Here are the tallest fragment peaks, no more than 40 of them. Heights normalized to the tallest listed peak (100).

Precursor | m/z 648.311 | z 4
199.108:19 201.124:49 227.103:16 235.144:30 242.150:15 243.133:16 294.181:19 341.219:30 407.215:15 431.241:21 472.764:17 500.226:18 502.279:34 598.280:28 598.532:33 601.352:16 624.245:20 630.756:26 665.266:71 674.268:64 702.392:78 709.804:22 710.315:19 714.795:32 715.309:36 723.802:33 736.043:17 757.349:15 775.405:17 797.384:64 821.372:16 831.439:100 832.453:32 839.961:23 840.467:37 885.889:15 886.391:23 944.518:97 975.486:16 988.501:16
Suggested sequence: SLPEDENKETGMESVIETVAHFK (fairly high, 90%)
Cleavages seen: 8 of 22
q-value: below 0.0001
Annotated peaks:
199.11 → internal-PE-28
201.12 → b2
227.10 → internal-PE
243.13 → y4-17(2+)
294.18 → y2
407.22 → y7-18(2+)
431.24 → y3
472.76 → y8(2+)
502.28 → y4
601.35 → y5
702.39 → y6
797.38 → y21(3+)
831.44 → y7
944.52 → y8

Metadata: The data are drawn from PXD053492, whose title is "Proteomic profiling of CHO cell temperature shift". The sample originates from Cricetulus griseus. Experimental condition: strain: CHO-K1 (monoclonal antibody producing); material: cells; medium: SFM-II; treatment: 37 °C (no shift). Proteins were subjected to digestion with trypsin. These are HCD spectra acquired on Orbitrap Eclipse.